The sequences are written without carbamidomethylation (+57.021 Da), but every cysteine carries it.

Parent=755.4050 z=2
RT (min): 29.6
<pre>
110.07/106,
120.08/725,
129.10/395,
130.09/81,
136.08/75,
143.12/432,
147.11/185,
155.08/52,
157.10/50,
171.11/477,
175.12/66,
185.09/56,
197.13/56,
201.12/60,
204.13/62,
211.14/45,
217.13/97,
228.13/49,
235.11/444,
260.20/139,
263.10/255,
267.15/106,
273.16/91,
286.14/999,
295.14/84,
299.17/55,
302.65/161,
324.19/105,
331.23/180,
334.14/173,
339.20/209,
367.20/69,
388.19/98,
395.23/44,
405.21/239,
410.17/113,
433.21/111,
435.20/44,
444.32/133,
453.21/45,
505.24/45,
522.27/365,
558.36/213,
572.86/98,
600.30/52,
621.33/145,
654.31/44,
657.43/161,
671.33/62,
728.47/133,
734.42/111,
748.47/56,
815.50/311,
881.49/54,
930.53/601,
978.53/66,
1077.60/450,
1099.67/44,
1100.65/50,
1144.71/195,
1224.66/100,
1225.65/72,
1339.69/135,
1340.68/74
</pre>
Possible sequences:
  VADFFDSAVNLALK (99%)
Modifications: none | Molecular formula: C70H108N16O21 | Calculated monoisotopic mass: 1508.7875 Da | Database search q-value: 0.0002 | Source protein: Serine hydroxymethyltransferase (LOC100843106, I1GNI8) | Location: 445-458 | Species: Brachypodium distachyon | Residues whose order the peaks leave open: V1-A2
Ions assigned:
b3: 286.14
immonium F: 120.08
y9: 930.53
b2: 171.11
y10: 1077.60
internal DF-CO: 235.11
a2: 143.12
y1-H2O: 129.10
y8: 815.50
internal DF: 263.10
a4: 405.21
y5: 558.36
y1: 147.11
y3: 331.23
internal ADF: 334.14
y6: 657.43
y2: 260.20
y12: 1339.69
y4: 444.32
y7: 728.47
internal DFF: 410.17
b4: 433.21
internal FF-CO: 267.15
y11: 1224.66
internal FF: 295.14
y1-NH3: 130.09
internal NLA: 299.17
internal NL: 228.13

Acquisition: Sampled organism(s): Brachypodium distachyon. The study looks for proteins that interact with the Brachypodium distachyon Regulator of Stress and Flowering protein (BdRFS) in healthy leaf tissue. An N-terminally His-SUMO-tagged BdRFS, truncated by its first 45 residues to make it soluble, was used as bait for co-immunoprecipitation, and the eluted proteins were identified by LC-MS/MS. Recorded for this sample: material: leaf; health: healthy; extract: co-immunoprecipitation eluate, in-gel trypsin digest. Digestion was done with trypsin. Note that the data were acquired on Q Exactive HF with HCD fragmentation.